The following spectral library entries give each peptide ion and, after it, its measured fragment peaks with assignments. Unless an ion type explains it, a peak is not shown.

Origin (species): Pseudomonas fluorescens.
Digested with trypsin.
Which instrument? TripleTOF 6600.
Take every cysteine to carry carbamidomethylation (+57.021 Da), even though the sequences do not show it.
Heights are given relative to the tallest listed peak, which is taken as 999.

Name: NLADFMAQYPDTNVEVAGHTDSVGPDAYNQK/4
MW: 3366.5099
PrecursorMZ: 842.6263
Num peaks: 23
86.098 148 imm L/I
120.081 93 imm F
136.077 252 imm Y
200.140 517 a2
228.135 313 b2
299.171 99 b3
414.198 110 b4
552.276 102 y4
561.264 200 b5
623.312 280 y5
675.283 127 b6-NH3
692.307 297 b6
746.310 177 b7-NH3
763.344 188 b7
835.396 370 y7
874.384 97 b8-NH3
891.406 285 b8
892.415 999 y8
991.484 162 y9
1054.471 199 b9
1078.519 283 y10
1193.553 144 y11
1294.592 146 y12
Probability: 0.90

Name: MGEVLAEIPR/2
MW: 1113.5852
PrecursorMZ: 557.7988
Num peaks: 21
86.097 15 imm L/I
104.053 14 imm M
189.070 23 b2
255.147 11 y2-NH3
272.173 28 y2
286.141 14 int GEV
318.112 73 b3
385.257 28 y3
389.187 24 a4
417.178 57 b4
514.296 72 y4
530.265 63 b5
585.336 338 y5
601.299 16 b6
698.419 442 y6
730.346 19 b7
797.488 126 y7
843.429 19 b8
926.526 32 y8
983.556 149 y9
1114.597 999 precursor
Probability: 0.99

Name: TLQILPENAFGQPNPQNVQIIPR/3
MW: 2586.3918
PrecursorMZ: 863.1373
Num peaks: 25
101.071 36 imm Q
120.082 38 imm F
212.104 36 int PN
272.174 141 y2
343.197 142 b3
385.256 68 y3
456.282 192 b4
498.335 46 y4
541.371 39 a5
551.355 73 b5-H2O
569.365 359 b5
626.398 167 y5
725.466 58 y6
839.508 141 y7
980.542 116 b9
1064.623 816 y9
1127.606 53 b10
1178.664 49 y10
1275.718 999 y11
1295.669 40 b12-NH3
1312.692 253 b12
1460.802 85 y13
1523.780 82 b14
2002.014 77 y18-NH3
2019.049 697 y18
Probability: 0.99